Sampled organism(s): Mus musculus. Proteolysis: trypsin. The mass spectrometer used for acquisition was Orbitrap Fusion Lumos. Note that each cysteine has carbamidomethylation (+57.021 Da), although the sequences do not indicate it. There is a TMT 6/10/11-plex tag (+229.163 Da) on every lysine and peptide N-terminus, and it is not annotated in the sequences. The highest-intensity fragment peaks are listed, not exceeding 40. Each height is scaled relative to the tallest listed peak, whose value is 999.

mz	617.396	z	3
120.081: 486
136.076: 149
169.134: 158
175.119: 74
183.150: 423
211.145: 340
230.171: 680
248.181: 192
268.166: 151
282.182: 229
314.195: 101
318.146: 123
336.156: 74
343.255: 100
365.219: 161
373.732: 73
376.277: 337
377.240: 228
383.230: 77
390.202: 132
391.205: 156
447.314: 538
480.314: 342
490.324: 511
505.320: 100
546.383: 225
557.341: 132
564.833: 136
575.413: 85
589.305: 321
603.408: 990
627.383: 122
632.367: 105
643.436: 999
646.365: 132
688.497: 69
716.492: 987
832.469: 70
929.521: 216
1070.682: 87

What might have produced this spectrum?
FLIIPLGSHPVAK (prob. 99%)

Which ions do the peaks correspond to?
* 376.277 = y1
* 447.314 = y2
* 546.383 = y3
* 643.436 = y4
* 377.240 = b1
* 490.324 = b2
* 603.408 = b3
* 716.492 = b4
* 1070.682 = b8
* 575.413 = a3
* 688.497 = a4
* 183.150 = int. IP-CO
* 211.145 = int. IP
* 268.166 = int. PLG
* 120.081 = immonium F
* 230.171 = tag ion